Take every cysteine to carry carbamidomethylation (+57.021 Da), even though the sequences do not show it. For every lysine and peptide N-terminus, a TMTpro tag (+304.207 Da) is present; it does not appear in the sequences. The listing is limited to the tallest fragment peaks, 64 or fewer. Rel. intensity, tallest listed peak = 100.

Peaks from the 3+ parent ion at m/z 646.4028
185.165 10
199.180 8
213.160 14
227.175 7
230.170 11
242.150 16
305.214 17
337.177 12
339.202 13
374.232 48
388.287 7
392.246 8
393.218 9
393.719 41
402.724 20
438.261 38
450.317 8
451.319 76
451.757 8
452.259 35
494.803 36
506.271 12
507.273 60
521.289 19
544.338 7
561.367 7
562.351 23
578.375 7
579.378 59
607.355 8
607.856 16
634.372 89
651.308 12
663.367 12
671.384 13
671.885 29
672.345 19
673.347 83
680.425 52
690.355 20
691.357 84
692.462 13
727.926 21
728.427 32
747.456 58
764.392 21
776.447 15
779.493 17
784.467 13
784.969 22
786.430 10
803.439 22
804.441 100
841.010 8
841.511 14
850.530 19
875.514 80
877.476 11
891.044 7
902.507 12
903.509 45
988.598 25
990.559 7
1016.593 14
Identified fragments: 305.214 = intact tag, 392.246 = b_1, 451.319 = y_1, 521.289 = b_2, 561.367 = y_2-18, 562.351 = y_2-17, 579.378 = y_2, 634.372 = b_3, 680.425 = y_3, 747.456 = b_4, 779.493 = y_4, 850.530 = y_5, 875.514 = b_5, 988.598 = b_6
Interpretation: SELIQLVAVTQK (confidence 99%)
Molecular formula: C75[13C]14H155N17[15N]4O25 | Precursor error: +0.6 ppm | Intensity explained: 33% | Bonds covered: 11 of 11 | Neutral mass: 1936.187 Da | Order taken from the database: none

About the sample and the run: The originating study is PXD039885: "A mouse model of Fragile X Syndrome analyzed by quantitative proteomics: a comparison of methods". The sample analysed here came from Mus musculus. The sample: material: cerebellum; tmt mix: wild type and Fmr1 knockout. The proteins underwent trypsin digestion. The peptide ions were fragmented by HCD; the mass spectrometer was Orbitrap Eclipse.